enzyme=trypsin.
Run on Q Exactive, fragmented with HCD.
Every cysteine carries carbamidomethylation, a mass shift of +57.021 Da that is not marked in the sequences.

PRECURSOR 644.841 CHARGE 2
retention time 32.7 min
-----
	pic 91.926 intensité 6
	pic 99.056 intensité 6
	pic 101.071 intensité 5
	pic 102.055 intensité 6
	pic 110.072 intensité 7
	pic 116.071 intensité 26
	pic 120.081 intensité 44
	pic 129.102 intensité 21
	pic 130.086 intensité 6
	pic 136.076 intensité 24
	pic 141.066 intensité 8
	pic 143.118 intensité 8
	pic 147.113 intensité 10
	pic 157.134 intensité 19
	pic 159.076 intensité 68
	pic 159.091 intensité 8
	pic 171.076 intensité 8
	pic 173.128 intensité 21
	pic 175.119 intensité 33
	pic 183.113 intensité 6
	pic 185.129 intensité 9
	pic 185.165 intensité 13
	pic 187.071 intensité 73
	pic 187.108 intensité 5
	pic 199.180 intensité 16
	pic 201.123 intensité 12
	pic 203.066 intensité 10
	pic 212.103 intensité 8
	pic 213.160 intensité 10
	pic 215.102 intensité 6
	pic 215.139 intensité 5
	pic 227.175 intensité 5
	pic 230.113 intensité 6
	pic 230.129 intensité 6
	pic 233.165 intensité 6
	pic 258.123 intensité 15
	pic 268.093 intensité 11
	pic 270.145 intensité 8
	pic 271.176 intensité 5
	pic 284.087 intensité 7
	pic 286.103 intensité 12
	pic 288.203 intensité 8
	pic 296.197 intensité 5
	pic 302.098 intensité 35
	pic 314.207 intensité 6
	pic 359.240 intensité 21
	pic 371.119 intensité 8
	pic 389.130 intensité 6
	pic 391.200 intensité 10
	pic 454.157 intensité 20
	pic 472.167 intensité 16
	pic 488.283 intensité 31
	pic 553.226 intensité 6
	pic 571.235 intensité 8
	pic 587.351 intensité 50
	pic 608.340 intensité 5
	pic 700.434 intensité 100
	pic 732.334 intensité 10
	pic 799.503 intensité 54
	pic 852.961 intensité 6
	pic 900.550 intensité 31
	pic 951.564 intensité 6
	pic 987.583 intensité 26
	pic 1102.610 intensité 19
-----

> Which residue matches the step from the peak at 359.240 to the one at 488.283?
The gap equals 129.043 and corresponds to glutamate (E), which has a residue mass of 129.043.

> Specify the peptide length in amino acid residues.
The peptide is 12 residues long.

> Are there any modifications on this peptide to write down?
Modifications to report: none.

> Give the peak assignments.
175.119: y1, 288.203: y2, 359.240: y3, 488.283: y4, 587.351: y5, 700.434: y6, 799.503: y7, 900.550: y8, 987.583: y9, 1102.610: y10, 187.071: b2, 302.098: b3, 389.130: b4, 271.176: y2-NH3, 284.087: b3-H2O, 371.119: b4-H2O, 472.167: b5-H2O, 571.235: b6-H2O, 159.076: a2, 157.134: AI-CO internal, 173.128: TV-CO internal, 183.113: TV-H2O internal, 185.129: AI internal, 185.165: VL-CO internal, 201.123: TV internal, 203.066: DS internal, 213.160: VL internal, 296.197: TVL-H2O internal, 314.207: TVL internal, 102.055: imm. E

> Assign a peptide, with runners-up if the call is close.
- DADSTVLVEAIR (0.99)

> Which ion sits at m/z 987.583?
Peak m/z 987.583 -> y9: the last 9 residues (STVLVEAIR), charge 1+.

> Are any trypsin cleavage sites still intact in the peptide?
Missed cleavages: none.